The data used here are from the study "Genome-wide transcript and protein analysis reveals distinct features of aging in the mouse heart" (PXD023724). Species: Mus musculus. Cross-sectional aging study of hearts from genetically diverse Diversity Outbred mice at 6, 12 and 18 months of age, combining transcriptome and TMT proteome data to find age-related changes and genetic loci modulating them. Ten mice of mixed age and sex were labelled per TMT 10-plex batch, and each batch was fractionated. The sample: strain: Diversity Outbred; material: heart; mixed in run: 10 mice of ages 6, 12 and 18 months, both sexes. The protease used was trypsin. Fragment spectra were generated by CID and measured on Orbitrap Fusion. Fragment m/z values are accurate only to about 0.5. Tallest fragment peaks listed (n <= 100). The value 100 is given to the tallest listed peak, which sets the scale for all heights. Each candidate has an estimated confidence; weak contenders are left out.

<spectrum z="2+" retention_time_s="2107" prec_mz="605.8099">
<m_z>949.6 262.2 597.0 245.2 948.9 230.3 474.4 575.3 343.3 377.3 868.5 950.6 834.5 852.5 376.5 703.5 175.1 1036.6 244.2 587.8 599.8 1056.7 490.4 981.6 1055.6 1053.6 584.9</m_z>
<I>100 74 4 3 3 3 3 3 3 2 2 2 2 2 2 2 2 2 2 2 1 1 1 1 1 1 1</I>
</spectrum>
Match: [TMT6plex]-LMTQMN[Deamidated]SR
P(correct): 99%
Other candidates: n/a
Chemical formula: C46[13C]4H88N13[15N]O16S2
Calculated mass: 1209.6049 Da
Mass error: +0.3 ppm
Matched intensity: 90%
Residues the ladder does not order: none
Matched peaks: 245.2: y_2-NH3 | 262.2: y_2 | 343.3: b_1 | 377.3: y_3 | 474.4: b_2 | 575.3: b_3 | 597.0: prec-H2O^2 | 703.5: b_4 | 834.5: b_5 | 868.5: y_7 | 949.6: b_6 | 950.6: b_6+i | 1036.6: b_7